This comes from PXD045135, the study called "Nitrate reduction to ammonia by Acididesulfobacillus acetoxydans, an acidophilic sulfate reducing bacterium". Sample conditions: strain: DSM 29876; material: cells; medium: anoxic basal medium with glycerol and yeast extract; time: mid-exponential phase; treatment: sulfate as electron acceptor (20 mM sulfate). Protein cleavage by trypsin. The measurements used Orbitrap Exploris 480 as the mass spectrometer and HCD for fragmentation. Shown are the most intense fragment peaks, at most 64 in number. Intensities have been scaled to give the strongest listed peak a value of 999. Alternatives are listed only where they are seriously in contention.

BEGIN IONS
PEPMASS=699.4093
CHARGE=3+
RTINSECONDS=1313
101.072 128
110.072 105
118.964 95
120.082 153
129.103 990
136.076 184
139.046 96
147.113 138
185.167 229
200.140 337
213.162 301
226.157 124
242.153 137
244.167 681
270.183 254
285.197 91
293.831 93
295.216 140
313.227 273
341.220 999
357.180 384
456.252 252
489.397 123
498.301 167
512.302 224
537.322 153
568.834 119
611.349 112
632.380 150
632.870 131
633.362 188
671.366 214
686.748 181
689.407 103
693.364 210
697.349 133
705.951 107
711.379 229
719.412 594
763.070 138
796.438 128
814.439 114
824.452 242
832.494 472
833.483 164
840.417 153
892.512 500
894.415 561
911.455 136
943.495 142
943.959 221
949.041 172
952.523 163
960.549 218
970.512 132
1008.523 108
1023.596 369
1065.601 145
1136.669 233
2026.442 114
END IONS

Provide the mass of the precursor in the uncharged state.
Neutral mass: 2095.206 Da; formula: (m/z − 1.00728) × 3.

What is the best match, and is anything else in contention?
1. AKLPKQDELLQISYKPPK, high, 99%

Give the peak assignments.
101.072 Q immonium
129.103 y1-H2O
136.076 Y immonium
147.113 y1
200.140 b2
226.157 y2-H2O
244.167 y2
295.216 b3-H2O
313.227 b3
341.220 y3
512.302 b9^2
537.322 y9^2
568.834 b10^2
632.380 y5
632.870 b11^2
689.407 b12^2
719.412 y6
832.494 y7
892.512 y15^2
949.041 y16^2
960.549 y8
1023.596 b9
1136.669 b10

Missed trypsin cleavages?
2 left uncut: after K2 and K5.